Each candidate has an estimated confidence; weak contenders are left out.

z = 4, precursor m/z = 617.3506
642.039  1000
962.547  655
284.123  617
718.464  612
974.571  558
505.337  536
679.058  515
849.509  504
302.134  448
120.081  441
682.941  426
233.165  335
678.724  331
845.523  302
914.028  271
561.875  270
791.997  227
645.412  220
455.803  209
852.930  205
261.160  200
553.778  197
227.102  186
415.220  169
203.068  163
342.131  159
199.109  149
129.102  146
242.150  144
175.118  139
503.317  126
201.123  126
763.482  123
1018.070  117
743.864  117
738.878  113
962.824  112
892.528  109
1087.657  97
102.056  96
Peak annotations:
175.118	y1
455.803	y8^2+
505.337	y9^2+
561.875	y10^2+
682.941	y12^2+
718.464	y13^2+
791.997	y14^2+
849.509	y15^2+
914.028	y16^2+
962.547	y17^2+
642.039	y17^3+
203.068	b2
302.134	b3
415.220	b4
1018.070	y18-NH3^2+
284.123	b3-H2O
199.109	internal PE-CO
227.102	internal PE
242.150	internal LQ
342.131	internal PED
102.056	imm E
120.081	imm F
Putative peptide: DSVLQPEDFAELIVAGLKLPRR (99%)
Chemical formula: C111H184N30O33
Monoisotopic mass: 2465.3642 Da
Precursor error: +3.7 ppm
Matched intensity: 66%
Bond coverage: 13 of 21
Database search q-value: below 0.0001
Species: Cellulophaga lytica
Observed mass: 2465.373 Da
Residues the ladder does not order: D1-S2, E11-L12, A15-R21

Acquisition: Species listed for the study: Cellulophaga lytica and Pseudosulfitobacter pseudonitzschiae. Experimental condition: material: cells from agar colonies; medium: RMAR agar (1.2% agar). Proteolysis was carried out with trypsin. Fragmentation was carried out by HCD, with Orbitrap Exploris 480 as the instrument.